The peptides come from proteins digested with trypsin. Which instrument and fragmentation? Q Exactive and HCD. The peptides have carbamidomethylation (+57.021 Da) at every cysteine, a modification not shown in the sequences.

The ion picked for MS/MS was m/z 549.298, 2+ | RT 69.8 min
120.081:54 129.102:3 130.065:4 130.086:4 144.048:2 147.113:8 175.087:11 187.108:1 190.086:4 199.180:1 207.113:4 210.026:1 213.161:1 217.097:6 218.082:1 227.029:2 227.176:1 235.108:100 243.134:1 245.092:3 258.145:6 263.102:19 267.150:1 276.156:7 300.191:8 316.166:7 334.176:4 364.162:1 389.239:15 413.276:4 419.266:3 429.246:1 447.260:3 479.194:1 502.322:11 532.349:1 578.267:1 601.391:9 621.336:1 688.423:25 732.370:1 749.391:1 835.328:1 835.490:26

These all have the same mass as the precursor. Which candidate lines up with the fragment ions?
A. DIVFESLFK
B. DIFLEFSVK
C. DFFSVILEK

Answer: C (DFFSVILEK).

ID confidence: 0.99
Assignments:
imm(F)	120.081
y1-H2O	129.102
y1-NH3	130.086
y1	147.113
int. SV	187.108
int. IL-CO	199.180
int. VI	213.161
int. IL	227.176
a2	235.108
int. LE	243.134
b2-H2O	245.092
y2-H2O	258.145
b2	263.102
y2	276.156
int. SVI	300.191
int. FSV-H2O	316.166
int. FSV	334.176
y3	389.239
int. SVIL	413.276
int. FSVI	447.260
b4-H2O	479.194
y4	502.322
y5	601.391
y6	688.423
y7	835.490